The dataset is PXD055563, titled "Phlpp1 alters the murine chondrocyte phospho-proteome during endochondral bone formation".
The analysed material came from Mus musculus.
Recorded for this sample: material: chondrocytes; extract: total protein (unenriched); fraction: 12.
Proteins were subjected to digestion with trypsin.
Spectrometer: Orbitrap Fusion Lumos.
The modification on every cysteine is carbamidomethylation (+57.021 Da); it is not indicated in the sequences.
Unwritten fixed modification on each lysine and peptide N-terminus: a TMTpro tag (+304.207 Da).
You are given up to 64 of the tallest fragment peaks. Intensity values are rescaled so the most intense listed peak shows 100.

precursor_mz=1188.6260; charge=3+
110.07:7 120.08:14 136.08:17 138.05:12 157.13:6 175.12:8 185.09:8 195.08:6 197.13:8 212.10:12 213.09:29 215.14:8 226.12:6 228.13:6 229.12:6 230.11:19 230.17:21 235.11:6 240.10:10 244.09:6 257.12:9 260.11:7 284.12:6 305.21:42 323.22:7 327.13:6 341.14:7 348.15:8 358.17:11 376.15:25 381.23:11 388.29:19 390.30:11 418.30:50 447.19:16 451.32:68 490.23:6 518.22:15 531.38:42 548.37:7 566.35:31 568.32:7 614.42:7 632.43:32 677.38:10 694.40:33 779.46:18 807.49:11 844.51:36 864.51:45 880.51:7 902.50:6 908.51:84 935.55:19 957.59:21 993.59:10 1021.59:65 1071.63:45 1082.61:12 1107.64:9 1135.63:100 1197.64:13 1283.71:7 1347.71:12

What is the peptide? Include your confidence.
LLTM[Oxidation]EINPDYAAITQQMLDFAGLQDK (0.99)

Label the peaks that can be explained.
Imm-F (120.08), Imm-Y (136.08), int(PD-CO) (185.09), int(LT-H2O) (197.13), int(NP) (212.10), int(PD) (213.09), int(LT) (215.14), int(IN) (228.13), int(LD) (229.12), int(TQ) (230.11), int(YA) (235.11), int(QD) (244.09), int(QQ) (257.12), int(QM) (260.11), tag ion (305.21), int(NPD) (327.13), int(TQQ) (358.17), int(PDY) (376.15), a1 (390.30), b1 (418.30), int(PDYA) (447.19), y1 (451.32), int(PDYAA) (518.22), b2 (531.38), y2 (566.35), b3-H2O (614.42), b3 (632.43), y3-NH3 (677.38), y3 (694.40), b4 (779.46), y4 (807.49), b5-CH4SO (844.51), y5 (864.51), a5 (880.51), b5 (908.51), y6 (935.55), b6-CH4SO (957.59), a6 (993.59), b6 (1021.59), b7-CH4SO (1071.63), y7 (1082.61), a7 (1107.64), b7 (1135.63), y8 (1197.64), b9-CH4SO (1283.71), b9 (1347.71)

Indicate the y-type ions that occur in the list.
y1, y2, y3, y4, y5, y6, y7 and y8.

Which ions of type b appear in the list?
b1, b2, b3, b4, b5, b6, b7 and b9.